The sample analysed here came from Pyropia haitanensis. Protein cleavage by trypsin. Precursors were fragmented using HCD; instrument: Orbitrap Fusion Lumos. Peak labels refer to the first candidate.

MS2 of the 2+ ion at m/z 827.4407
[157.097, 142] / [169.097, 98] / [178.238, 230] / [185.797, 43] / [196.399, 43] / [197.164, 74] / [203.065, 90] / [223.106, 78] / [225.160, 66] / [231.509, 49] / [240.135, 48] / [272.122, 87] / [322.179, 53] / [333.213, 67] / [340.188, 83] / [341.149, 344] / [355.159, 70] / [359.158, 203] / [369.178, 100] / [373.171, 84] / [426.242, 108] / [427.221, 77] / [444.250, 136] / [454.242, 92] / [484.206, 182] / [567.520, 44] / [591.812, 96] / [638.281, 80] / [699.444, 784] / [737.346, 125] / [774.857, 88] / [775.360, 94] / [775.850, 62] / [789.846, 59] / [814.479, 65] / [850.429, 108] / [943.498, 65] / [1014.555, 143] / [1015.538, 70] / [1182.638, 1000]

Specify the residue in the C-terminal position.
Lysine, K.

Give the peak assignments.
- 333.213: y3
- 699.444: y7
- 814.479: y8
- 943.498: y9
- 1014.555: y10
- 1182.638: y12
- 591.812: y12(2+)
- 157.097: b2
- 272.122: b3
- 359.158: b4
- 341.149: b4-H2O
- 169.097: internal-PA
- 203.065: internal-DS
- 240.135: internal-PAA
- 369.178: internal-PAAE
- 484.206: internal-PAAED

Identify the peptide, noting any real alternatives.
{"GVDSIPAAEDPGVLSVK": "high"}